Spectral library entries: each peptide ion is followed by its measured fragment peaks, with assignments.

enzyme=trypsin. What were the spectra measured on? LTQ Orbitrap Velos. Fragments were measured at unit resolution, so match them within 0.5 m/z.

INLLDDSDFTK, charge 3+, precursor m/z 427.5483
213.3  5%
227.5  5%
228.2  8% "b2"
231.1  7%
246.5  5%
249.3  8%
265.3  11%
285.3  5% "b5 2+"
287.2  8%
290.3  6%
328.3  5%
341.3  15% "b3"
342.5  5%
347.5  10%
355.3  5%
356.5  11%
357.3  5%
372.4  10%
375.5  5%
377.4  19% "b7-H2O 2+ or y3-H2O"
378.4  9%
386.4  16% "b7 2+"
395.3  12% "y3"
396.3  5%
397.4  6%
399.3  7%
405.4  10%
406.8  5%
408.2  6%
409.4  25%
410.3  13%
411.3  6%
412.3  7%
413.4  5%
414.4  11% "y7 2+"
415.7  100%
416.4  11%
417.5  13%
418.4  16%
419.3  6%
420.5  5%
454.4  23% "b4"
455.4  6% "b4 isotope"
492.4  15%
501.5  29%
502.4  7%
509.6  6%
510.4  18% "y4"
511.4  5% "y4 isotope"
517.6  6%
518.5  13%
519.7  5%
523.4  5%
527.5  6%
529.3  5%
569.4  14% "b5"
570.4  5% "b5 isotope"
575.5  6%
579.3  5%
585.4  9%
597.3  8% "y5"
657.5  12%
684.4  11% "b6"
712.4  7% "y6"
Match confidence: 99%

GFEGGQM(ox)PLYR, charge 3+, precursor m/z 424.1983
177.1  40% "a2"
205.1  50% "b2"
221.1  12%
272.3  10%
274.8  41%
281.8  63%
282.8  44%
288.5  10%
316.3  14%
334.2  23% "b3"
338.4  14% "y2"
340.3  24%
347.3  20%
348.4  15%
350.3  11%
353.3  11%
354.3  36%
360.1  10%
361.3  10%
362.3  35% "b7 2+"
379.3  16%
391.5  10%
399.3  10%
401.0  10%
402.0  11%
405.3  19%
406.4  26%
407.4  19%
408.5  13%
409.4  20%
411.6  17%
412.5  23% "y6 2+"
413.6  10%
414.5  45%
415.4  31%
452.9  15%
459.5  14%
460.5  13%
461.4  10%
467.5  12% "b9 2+"
468.4  31%
469.4  48% "y8 2+"
488.4  14%
515.4  11%
516.5  10%
523.9  34%
524.9  48%
526.0  26%
529.3  13%
531.6  14%
532.6  80%
533.6  97% "y9 2+"
534.4  32%
548.4  86% "y4"
549.4  18% "y4 isotope"
558.2  17%
562.3  100%
563.4  28%
564.4  74%
565.4  13%
576.3  92% "b6"
577.3  29% "b6 isotope"
592.2  14%
707.3  30%
Match confidence: 99%

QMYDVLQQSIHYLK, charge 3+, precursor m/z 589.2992
375.2  87%
455.4  22%
480.3  20%
503.1  36%
504.6  36%
505.4  33%
508.5  24%
521.2  20% "b4-NH3"
535.3  23%
536.4  21%
539.4  20%
544.3  38%
545.4  57%
553.4  23%
555.5  40%
560.3  27% "y4"
561.5  38%
565.5  78% "y9 2+"
566.5  31%
567.6  38%
568.4  22%
569.5  23%
570.4  66%
571.4  92%
572.3  50%
573.4  23%
575.6  30%
576.8  100%
577.8  57%
579.0  61%
580.0  39%
615.0  45% "y10 2+"
619.3  40%
620.3  20%
622.4  27%
671.5  25%
672.5  56% "y11 2+ or b11 2+"
683.4  23%
693.3  22%
701.6  21%
711.1  23%
726.6  24%
732.4  25% "b6-H2O"
733.4  24%
745.5  25%
750.6  35%
751.4  28%
752.4  21%
754.1  90% "y12 2+ or b12 2+"
755.3  20%
759.8  36%
760.5  60% "y6"
761.5  23% "y6 isotope"
767.1  56%
768.1  63%
768.9  32%
770.3  31%
774.8  66%
775.7  50%
776.5  28%
780.6  22%
796.5  23%
801.4  27%
810.6  21% "b13 2+ or y13-H2O 2+"
Match confidence: 99%